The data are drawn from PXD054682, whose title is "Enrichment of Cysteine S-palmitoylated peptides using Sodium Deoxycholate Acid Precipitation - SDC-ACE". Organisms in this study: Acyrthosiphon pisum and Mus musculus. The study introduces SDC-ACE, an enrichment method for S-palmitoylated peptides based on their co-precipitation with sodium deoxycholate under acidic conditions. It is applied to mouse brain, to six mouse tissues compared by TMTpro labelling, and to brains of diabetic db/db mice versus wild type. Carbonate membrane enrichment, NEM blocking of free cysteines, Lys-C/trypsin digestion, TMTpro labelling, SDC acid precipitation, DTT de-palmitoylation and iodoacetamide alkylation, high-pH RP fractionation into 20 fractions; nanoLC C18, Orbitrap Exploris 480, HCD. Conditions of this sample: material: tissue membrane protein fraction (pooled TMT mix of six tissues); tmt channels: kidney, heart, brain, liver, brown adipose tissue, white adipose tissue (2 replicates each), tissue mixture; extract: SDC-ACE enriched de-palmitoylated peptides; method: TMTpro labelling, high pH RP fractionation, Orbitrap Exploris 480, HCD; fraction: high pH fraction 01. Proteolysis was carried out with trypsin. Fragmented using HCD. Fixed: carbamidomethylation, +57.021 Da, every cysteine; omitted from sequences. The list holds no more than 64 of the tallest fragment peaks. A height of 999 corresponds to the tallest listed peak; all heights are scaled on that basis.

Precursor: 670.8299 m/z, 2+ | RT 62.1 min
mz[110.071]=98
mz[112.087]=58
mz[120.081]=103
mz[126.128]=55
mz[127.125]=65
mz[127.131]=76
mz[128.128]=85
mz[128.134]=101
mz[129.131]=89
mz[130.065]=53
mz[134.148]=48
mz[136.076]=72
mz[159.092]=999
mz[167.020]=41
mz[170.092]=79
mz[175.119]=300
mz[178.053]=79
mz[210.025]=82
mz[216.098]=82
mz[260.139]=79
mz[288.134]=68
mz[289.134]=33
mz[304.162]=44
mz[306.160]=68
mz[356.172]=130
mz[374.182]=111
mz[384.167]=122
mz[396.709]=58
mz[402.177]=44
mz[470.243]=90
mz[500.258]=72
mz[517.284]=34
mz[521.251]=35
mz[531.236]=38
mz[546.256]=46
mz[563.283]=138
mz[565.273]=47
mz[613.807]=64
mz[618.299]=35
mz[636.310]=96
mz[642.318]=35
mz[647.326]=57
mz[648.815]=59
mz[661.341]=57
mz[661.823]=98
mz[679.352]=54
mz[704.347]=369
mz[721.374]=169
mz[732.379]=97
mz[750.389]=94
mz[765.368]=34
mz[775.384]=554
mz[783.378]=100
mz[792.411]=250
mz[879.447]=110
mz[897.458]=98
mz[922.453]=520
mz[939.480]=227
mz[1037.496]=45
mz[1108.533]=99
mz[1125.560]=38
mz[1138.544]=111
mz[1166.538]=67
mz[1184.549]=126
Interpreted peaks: 112.087 [imm R-NH3] | 120.081 [imm F] | 159.092 [imm W] | 175.119 [y1] | 216.098 [b3] | 260.139 [int(TW-CO)] | 288.134 [int(TW)] | 304.162 [y2] | 374.182 [a4] | 384.167 [b4-H2O] | 396.709 [y7²⁺] | 402.177 [b4] | 470.243 [y8²⁺] | 500.258 [y4-NH3] | 517.284 [y4] | 531.236 [b5-H2O] | 563.283 [y9²⁺] | 613.807 [y10²⁺] | 642.318 [y11²⁺] | 647.326 [y5-NH3] | 661.823 [precursor-H2O²⁺] | 704.347 [y6-NH3] | 721.374 [y6] | 775.384 [y7-NH3] | 792.411 [y7] | 922.453 [y8-NH3] | 939.480 [y8] | 1037.496 [b10] | 1108.533 [y9-NH3] | 1125.560 [y9] | 1138.544 [a11] | 1166.538 [b11]
Best match: GGTWFAGFGRER (prob. 99%)
Mass error: +2.3 ppm | Share of listed intensity explained: 69% | Bond coverage: 9 of 11 | From protein: NADH dehydrogenase [ubiquinone] flavoprotein 1, mitochondrial (Ndufv1, Q91YT0) | Protein's organism: Mus musculus | Observed mass: 1339.645 Da | Residues the ladder does not order: G7-F8, G9-R10